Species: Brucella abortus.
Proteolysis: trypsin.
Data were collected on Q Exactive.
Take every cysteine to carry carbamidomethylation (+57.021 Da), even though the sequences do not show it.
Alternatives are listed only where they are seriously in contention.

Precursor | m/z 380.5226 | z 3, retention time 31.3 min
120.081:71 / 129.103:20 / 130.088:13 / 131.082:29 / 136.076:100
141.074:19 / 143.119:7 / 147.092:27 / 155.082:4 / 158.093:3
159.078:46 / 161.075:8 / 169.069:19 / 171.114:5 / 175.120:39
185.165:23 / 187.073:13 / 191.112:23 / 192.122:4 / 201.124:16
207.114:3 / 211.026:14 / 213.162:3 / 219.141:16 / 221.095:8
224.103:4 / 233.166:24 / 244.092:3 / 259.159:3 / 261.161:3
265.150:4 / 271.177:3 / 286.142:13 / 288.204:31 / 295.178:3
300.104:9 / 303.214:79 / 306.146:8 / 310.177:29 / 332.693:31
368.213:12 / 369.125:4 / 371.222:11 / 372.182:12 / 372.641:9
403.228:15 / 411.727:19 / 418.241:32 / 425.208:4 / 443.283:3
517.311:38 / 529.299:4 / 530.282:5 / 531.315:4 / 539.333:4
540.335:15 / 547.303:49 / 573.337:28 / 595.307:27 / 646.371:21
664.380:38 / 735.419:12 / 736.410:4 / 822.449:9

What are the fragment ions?
| m/z | ion |
|---|---|
| 175.120 | y1 +R |
| 303.214 | y2 +K |
| 418.241 | y3 +D |
| 517.311 | y4 +V |
| 259.159 | y4²⁺ |
| 664.380 | y5 +F |
| 332.693 | y5²⁺ |
| 735.419 | y6 +A |
| 368.213 | y6²⁺ |
| 822.449 | y7 +S |
| 411.727 | y7²⁺ |
| 187.073 | b2 +EG |
| 158.093 | y1-NH3 |
| 646.371 | y5-H2O |
| 300.104 | b3-H2O |
| 159.078 | a2 |
| 306.146 | SAF internal |
| 120.081 | immonium F |

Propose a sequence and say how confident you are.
{"EGMSAFVDKR": "99%"}

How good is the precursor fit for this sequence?
With a calculated m/z of 380.5220, the error comes to +1.6 ppm.

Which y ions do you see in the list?
y1, y2, y3, y4, y5, y6 and y7.

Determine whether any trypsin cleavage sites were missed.
The missed-cleavage count is 1, with no cut after K9.

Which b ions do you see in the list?
b2.